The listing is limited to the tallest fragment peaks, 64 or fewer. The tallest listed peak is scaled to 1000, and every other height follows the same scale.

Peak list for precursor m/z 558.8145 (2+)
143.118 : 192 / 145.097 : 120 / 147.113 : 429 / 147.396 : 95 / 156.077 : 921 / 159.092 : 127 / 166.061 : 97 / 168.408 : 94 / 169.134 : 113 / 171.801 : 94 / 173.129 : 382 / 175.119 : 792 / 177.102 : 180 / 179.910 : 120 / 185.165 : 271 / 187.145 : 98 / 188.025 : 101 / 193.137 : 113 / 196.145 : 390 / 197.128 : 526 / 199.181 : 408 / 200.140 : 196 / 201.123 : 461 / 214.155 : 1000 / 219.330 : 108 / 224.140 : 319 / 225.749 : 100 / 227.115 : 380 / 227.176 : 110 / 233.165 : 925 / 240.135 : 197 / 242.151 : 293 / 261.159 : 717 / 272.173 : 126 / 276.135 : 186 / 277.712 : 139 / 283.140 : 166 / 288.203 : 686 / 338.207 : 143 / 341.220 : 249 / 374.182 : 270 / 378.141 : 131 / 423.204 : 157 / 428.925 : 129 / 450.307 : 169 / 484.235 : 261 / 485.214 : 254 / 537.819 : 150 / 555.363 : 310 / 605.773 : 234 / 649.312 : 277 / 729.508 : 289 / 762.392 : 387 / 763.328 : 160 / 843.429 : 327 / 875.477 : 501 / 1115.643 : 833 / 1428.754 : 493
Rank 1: QLLLFQFAH (prob. 99%)
Modified residues: none; Chemical formula: C55H81N13O12; Theoretical neutral mass: 1115.6128 Da; Mass error: +1.5 ppm; Share of listed intensity explained: 29%; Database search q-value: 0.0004; Protein match: U3 small nucleolar RNA-associated protein 4 homolog (Utp4, Q8R2N2); Organism: Mus musculus; Stretches of unproven order: Q1-L2, F5-Q6
Interpreted peaks:
ion	m/z
a2	214.16
y1	156.08
y7	875.48
y6	762.39
y2	227.12
b2-H2O	224.14
b2	242.15
y5	649.31
y3	374.18
y4-NH3	485.21
b4-H2O	450.31
int. FQF	423.20
b3-NH3	338.21

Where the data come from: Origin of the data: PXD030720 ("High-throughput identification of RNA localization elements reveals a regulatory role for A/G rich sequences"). The sample derives from Mus musculus. The study identifies RNA sequence elements in mouse 3′ UTRs that direct transcripts to neurites, using a massively parallel reporter assay in neuronal cell lines. Proteins binding the identified localization elements were found by pull-down with desthiobiotinylated RNA probes from lysates of differentiated CAD or N2a cells, followed by LC-MS/MS. Recorded for this sample: material: RNA pull-down eluate from differentiated neuronal cell lysate; extract: desthiobiotinylated RNA affinity purification. Proteolysis was carried out with trypsin. Tandem mass spectra were obtained on Q Exactive HF. Peaks come from MaxQuant's processed lists, in which most multiply charged fragments are given as 1+.